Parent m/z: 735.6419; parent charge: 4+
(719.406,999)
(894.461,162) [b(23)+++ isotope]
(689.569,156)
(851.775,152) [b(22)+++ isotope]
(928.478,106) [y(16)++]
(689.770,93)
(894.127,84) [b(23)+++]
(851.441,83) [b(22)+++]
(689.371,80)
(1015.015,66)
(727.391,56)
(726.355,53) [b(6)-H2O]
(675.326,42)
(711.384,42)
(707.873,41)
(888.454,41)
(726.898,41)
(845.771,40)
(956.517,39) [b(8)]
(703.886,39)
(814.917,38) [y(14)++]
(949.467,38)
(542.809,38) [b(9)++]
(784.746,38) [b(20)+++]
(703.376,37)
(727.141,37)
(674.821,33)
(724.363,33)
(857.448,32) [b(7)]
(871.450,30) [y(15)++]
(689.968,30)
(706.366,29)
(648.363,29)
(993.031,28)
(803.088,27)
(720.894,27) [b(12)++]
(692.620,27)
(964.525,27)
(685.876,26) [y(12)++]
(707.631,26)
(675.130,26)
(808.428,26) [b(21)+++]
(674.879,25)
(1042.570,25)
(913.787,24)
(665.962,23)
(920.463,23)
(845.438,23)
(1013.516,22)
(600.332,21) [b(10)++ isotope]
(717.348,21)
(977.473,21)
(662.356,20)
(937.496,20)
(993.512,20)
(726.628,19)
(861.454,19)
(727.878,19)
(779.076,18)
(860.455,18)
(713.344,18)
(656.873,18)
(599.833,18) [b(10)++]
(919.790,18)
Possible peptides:
- EDRKNTIVKNLEEANQRAIEAEQKL (confident, 99%)
Mods: none
Explained intensity: 27%
Taxon: Chlamydomonas reinhardtii

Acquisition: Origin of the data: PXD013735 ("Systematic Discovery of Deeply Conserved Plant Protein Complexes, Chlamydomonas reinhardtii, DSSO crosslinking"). Biological source: Chlamydomonas reinhardtii. Co-fractionation and crosslinking mass spectrometry to discover conserved protein complexes in Chlamydomonas reinhardtii. A native cell extract was separated by size exclusion chromatography. Each fraction was crosslinked with DSSO and digested with trypsin or chymotrypsin, and each digest was run twice. Sample conditions: run type: fraction series; strain: UTEX 90; material: whole-cell native extract; treatment: DSSO crosslinking (0.5 mM, 1 hour); extract: size exclusion chromatography fraction of native extract; fraction: SEC fraction 6. enzyme=chymotrypsin. Data were collected with CID fragmentation on Orbitrap Fusion Lumos.